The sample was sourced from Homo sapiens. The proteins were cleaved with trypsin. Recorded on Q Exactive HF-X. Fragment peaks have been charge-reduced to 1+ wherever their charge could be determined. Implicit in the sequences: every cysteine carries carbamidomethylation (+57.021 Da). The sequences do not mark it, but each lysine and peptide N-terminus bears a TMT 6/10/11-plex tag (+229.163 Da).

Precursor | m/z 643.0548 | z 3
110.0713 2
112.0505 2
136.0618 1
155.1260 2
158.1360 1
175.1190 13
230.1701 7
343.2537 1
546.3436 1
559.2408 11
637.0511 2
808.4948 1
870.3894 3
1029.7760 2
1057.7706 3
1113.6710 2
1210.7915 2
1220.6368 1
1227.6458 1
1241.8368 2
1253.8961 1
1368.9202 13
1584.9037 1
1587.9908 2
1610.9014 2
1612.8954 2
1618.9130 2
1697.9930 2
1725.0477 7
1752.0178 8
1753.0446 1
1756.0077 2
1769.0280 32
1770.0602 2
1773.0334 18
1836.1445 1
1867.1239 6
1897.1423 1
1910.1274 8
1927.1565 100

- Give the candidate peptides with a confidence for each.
  IKKPVDCSHR
Confidence in the match: 99%

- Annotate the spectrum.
  imm(H) = 110.0713 | y1 = 175.1190 | intact tag = 230.1701 | b1 = 343.2537 | y4 = 559.2408 | precursor-H2O³⁺ = 637.0511 | b8²⁺ = 808.4948 | y7 = 870.3894 | a3 = 1029.7760 | b3 = 1057.7706 | y8 = 1227.6458 | b5 = 1253.8961 | b6 = 1368.9202 | y9 = 1584.9037 | a9 = 1725.0477 | b9 = 1753.0446 | precursor = 1927.1565

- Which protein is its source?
  Alpha-2-macroglobulin-like protein 1 (A2ML1, A8K2U0), residues 688 to 697.

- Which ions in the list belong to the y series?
  y1, y4, y7, y8 and y9.

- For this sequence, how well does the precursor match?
  Calculated m/z: 643.0553; error: -0.8 ppm.

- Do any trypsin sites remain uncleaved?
  The count is 1, after K2.